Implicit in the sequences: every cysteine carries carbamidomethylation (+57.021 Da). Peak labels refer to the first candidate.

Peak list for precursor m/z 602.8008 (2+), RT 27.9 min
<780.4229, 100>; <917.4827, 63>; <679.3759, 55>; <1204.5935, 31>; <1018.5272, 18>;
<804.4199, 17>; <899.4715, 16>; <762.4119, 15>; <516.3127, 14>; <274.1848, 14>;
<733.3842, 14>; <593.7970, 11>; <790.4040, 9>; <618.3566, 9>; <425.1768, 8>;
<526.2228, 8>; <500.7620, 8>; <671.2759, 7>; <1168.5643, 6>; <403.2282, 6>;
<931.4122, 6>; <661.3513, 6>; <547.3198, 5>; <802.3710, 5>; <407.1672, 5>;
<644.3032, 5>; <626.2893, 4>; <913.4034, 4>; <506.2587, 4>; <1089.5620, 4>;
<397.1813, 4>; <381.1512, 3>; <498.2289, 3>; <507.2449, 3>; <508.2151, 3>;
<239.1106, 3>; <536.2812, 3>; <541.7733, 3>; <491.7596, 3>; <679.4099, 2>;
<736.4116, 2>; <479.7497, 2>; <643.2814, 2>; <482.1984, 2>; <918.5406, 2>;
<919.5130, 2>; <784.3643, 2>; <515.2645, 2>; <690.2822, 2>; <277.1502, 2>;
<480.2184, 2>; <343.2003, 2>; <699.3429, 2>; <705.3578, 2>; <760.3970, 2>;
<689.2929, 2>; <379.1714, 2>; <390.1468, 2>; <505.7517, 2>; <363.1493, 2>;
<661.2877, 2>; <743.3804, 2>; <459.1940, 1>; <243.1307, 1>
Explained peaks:
y2: 274.1848
a4: 397.1813
y3: 403.2282
b4-H2O: 407.1672
b4: 425.1768
a5: 498.2289
y8-H2O 2+: 500.7620
int. TYLE: 507.2449
b5-H2O: 508.2151
y4: 516.3127
b5: 526.2228
y9-H2O 2+: 536.2812
p-H2O 2+: 593.7970
a6: 661.2877
b6-H2O: 671.2759
y5: 679.3759
b6: 689.2929
y6-H2O: 762.4119
y6: 780.4229
b7-H2O: 784.3643
b7: 802.3710
y7-H2O: 899.4715
b8-H2O: 913.4034
y7: 917.4827
b8: 931.4122
y8: 1018.5272
y9: 1089.5620
p: 1204.5935
Candidate: DATHTYLEVR [firm]
Mods: none
Molecular formula: C52H81N15O18
Calculated monoisotopic mass: 1203.5884 Da
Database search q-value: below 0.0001

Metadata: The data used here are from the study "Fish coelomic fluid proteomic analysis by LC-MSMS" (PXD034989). The proteins were cleaved with trypsin. Instrument of acquisition: timsTOF Pro.